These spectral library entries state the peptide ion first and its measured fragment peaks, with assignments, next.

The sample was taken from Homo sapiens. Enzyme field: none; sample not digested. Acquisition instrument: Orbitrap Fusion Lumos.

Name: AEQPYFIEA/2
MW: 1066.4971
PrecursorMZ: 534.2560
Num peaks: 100
101.071 8 Q immonium
102.055 19 E immonium
104.071 4
104.107 3
110.072 7
120.081 23 F immonium
129.103 33
132.102 10
133.086 4
136.076 17 Y immonium
155.082 7
159.092 4
166.087 4
173.093 11 a2
173.129 6
178.152 44
201.088 100 b2
215.140 6
219.098 18 y2
219.135 7
231.098 5
233.129 11
233.150 3
233.166 7
243.135 18
243.155 5
261.124 16
261.161 6
278.151 3
329.147 25 b3
332.182 5 y3
363.156 4
365.146 4
367.140 8
372.157 4
389.183 4 int. QPY
393.193 6
408.194 39 b4-H2O
417.101 3
431.195 3
436.035 3
460.673 3
461.242 3 y4-H2O
463.683 3
479.232 6
493.283 8
516.295 8
516.319 8
519.226 9
521.278 14 int. PYFI
547.691 9
561.312 8
563.154 10
575.571 8
588.384 8
589.265 20 b5
608.274 8
638.789 8
650.320 7 int. PYFIE
656.176 8
659.373 10
716.768 7
718.324 8 b6-H2O
721.360 7 y6-H2O
735.858 6
736.335 67 b6
738.386 7
757.013 6
759.172 4
759.223 5
762.038 5
764.375 7
772.073 5
773.158 4
773.461 10
779.952 5
786.045 4
786.094 6
792.071 5
801.676 5
810.424 4
811.867 5
812.416 5
815.396 4
815.783 5
817.357 8
824.635 5
828.308 5
831.407 6 b7-H2O
832.216 5
836.361 6
845.821 6
849.419 26 b7
866.365 6
873.925 6
878.820 4
884.781 5
903.434 7
936.498 6
1067.412 44
Confidence in the match: probable, 95%